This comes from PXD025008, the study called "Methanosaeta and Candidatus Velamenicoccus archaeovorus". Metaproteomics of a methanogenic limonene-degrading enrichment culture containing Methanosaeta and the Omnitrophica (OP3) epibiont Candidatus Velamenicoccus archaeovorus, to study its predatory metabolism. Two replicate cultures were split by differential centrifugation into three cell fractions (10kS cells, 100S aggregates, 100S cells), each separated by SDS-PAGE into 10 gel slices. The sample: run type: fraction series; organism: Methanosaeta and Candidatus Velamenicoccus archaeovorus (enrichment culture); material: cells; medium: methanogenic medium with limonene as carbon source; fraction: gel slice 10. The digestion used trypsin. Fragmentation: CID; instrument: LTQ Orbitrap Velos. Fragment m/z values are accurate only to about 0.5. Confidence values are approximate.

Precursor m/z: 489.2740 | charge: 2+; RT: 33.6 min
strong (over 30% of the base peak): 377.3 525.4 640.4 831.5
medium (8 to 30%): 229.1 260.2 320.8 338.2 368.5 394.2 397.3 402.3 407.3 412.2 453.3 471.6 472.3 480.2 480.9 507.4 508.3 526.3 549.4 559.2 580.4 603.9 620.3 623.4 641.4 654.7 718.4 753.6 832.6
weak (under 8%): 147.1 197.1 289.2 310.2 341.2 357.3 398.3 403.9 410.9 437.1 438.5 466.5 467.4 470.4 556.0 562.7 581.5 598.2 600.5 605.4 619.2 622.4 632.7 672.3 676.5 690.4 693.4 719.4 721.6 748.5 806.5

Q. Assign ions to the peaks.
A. {"y1": 147.1, "y2": 260.2, "y3": 397.3, "y4": 525.4, "y5": 640.4, "y5^2+": 320.8, "y6": 753.6, "y6^2+": 377.3, "b3": 338.2, "b4": 453.3, "b6": 718.4, "b7": 831.5, "y4-H2O": 507.4, "y4-NH3": 508.3, "y5-H2O": 622.4, "y5-NH3": 623.4, "a2": 197.1, "a3": 310.2, "a6": 690.4, "precursor-H2O^2+": 480.2, "y3 M+1": 398.3, "y4 M+1": 526.3, "y5 M+1": 641.4, "b6 M+1": 719.4, "b7 M+1": 832.6}

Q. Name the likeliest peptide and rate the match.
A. (pyro)-QIIDQHLK
Chance of being right: 0.99

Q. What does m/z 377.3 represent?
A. Peak at m/z 377.3, assigned y6^2+: the last 6 residues (IDQHLK), charge 2+.

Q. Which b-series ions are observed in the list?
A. b3, b4, b6 and b7.

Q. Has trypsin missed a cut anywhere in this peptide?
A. No.